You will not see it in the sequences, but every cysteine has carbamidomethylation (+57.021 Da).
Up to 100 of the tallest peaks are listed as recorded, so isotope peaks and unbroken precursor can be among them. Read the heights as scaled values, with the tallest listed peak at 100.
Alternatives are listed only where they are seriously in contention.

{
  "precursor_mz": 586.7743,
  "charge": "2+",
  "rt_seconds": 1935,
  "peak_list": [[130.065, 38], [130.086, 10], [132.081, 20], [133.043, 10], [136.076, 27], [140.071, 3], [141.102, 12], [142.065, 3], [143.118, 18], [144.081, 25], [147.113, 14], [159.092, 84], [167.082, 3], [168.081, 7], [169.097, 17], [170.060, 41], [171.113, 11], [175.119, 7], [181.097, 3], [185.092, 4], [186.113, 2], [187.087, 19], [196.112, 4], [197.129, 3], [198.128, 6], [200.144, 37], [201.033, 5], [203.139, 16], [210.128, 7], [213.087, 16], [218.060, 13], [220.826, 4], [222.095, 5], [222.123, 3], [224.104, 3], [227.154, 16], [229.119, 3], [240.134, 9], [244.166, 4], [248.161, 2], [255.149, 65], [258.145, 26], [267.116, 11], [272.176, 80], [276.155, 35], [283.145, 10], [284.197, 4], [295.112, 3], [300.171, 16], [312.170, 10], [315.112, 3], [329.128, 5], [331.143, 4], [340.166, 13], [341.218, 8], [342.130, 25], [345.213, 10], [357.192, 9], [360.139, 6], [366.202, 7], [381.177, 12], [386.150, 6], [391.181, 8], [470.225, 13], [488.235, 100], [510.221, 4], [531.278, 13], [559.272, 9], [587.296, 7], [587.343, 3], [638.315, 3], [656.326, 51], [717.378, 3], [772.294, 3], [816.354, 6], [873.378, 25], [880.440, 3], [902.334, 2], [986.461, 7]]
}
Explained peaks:
ion	m/z
y1	147.11
y2	276.16
y3	391.18
y4	488.24
y5	559.27
y6	656.33
y7	816.35
y8	873.38
y9	986.46
b2	300.17
b3	357.19
y1-NH3	130.09
y2-H2O	258.15
y4-H2O	470.23
y6-H2O	638.32
a2	272.18
internal-PA-CO	141.10
internal-LG-CO	143.12
internal-PA	169.10
internal-LG	171.11
internal-PD-CO	185.09
internal-PD	213.09
internal-GC	218.06
internal-GCP	315.11
internal-CPA	329.13
internal-LGC	331.14
internal-PDE	342.13
internal-PAPD	381.18
internal-GCPA	386.15
internal-PAPDE	510.22
immonium C(cam)	133.04
immonium W	159.09
Rank 1: WLGCPAPDEK [99%]
Modifications: only the fixed ones | Elemental formula: C52H77N13O16S | Calculated monoisotopic mass: 1171.5332 Da | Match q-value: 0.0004 | Termini: one end was not made by the enzyme | Order not fixed by the main ion series: none

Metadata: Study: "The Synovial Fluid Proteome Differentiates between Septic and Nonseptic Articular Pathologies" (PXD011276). Species of origin: Equus caballus. Sample conditions: material: synovial fluid; health: osteoarthritis; extract: ProteoMiner low-abundance protein enrichment, on-bead tryptic digest. Protein cleavage by trypsin. The instrument in this experiment was Q Exactive.